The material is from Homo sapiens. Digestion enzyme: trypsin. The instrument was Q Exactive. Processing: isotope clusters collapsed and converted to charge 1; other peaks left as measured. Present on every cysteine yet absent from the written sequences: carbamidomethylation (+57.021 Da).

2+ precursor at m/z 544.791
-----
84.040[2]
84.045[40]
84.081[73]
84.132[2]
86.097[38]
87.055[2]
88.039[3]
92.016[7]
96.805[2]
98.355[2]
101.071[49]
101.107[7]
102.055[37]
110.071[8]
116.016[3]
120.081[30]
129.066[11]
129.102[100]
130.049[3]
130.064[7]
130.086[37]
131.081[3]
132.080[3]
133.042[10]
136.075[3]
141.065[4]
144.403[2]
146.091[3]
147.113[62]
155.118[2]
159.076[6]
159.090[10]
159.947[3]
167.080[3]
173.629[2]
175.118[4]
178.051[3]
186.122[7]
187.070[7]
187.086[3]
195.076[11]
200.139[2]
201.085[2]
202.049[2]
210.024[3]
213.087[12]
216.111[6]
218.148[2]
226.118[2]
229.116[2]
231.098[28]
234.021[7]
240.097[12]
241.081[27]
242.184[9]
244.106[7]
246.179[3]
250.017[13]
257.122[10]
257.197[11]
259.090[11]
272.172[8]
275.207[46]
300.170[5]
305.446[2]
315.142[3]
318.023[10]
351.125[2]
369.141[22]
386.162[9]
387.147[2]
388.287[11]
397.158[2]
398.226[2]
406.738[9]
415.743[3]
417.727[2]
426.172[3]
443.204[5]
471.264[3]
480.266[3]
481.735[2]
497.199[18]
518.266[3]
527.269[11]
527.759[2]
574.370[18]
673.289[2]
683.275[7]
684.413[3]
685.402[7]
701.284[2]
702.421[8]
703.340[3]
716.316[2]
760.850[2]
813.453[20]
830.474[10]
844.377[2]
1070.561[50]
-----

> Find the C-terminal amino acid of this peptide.
Lysine, written K.

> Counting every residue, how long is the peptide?
8 residues in total.

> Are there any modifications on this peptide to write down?
No, none.

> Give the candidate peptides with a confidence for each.
EEQQWIKK [firm]

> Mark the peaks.
84.05 [imm E-H2O], 84.08 [imm K-NH3], 86.10 [imm L/I], 101.07 [imm Q], 101.11 [imm K], 102.06 [a1], 129.10 [y1-H2O], 130.09 [y1-NH3], 147.11 [y1], 159.09 [imm W], 231.10 [a2], 241.08 [b2-H2O], 257.20 [y2-H2O], 259.09 [b2], 275.21 [y2], 369.14 [b3-H2O], 386.16 [internal EQQ], 387.15 [b3], 388.29 [y3], 415.74 [y6^2], 471.26 [y7-H2O^2], 480.27 [y7^2], 497.20 [b4-H2O], 574.37 [y4], 673.29 [a5], 683.28 [b5-H2O], 685.40 [y5-NH3], 701.28 [b5], 702.42 [y5], 813.45 [y6-NH3], 830.47 [y6]

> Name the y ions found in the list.
y1, y2, y3, y4, y5, y6 and y7.

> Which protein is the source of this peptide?
Collectin-12 (COLEC12, Q5KU26), residues 649 to 656.

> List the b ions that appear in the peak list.
b2, b3 and b5.